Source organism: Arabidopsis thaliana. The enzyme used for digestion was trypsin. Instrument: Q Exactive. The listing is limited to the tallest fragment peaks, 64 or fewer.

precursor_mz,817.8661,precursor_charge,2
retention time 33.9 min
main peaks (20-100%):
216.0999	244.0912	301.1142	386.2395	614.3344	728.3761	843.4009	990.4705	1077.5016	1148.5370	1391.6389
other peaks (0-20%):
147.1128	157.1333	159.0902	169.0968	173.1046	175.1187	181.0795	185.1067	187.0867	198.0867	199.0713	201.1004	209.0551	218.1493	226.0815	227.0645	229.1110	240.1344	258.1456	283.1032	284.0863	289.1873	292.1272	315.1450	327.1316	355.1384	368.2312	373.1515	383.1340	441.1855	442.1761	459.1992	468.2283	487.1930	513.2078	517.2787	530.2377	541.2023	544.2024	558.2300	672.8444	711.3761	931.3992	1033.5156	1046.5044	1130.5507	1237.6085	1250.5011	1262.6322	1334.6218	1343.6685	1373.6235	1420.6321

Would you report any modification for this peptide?
No reportable modification.

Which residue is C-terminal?
K (lysine).

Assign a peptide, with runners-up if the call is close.
NEGWASFDNPMPAAK (99%)

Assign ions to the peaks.
y1 = 147.1128, Imm-W = 159.0902, int. PA = 169.0968, a2 = 216.0999, y2 = 218.1493, b2-H2O = 226.0815, b2-NH3 = 227.0645, int. PAA = 240.1344, b2 = 244.0912, b3-H2O = 283.1032, b3-NH3 = 284.0863, y3 = 289.1873, b3 = 301.1142, int. GWA = 315.1450, int. DNP = 327.1316, int. EGW-H2O = 355.1384, y4-H2O = 368.2312, int. EGW = 373.1515, y4 = 386.2395, a4 = 459.1992, int. PMPAA = 468.2283, b4 = 487.1930, y5 = 517.2787, a5 = 530.2377, b5-NH3 = 541.2023, b5 = 558.2300, y6 = 614.3344, y7 = 728.3761, y8 = 843.4009, y9 = 990.4705, y10 = 1077.5016, y11 = 1148.5370, y12 = 1334.6218, y13-H2O = 1373.6235, y13 = 1391.6389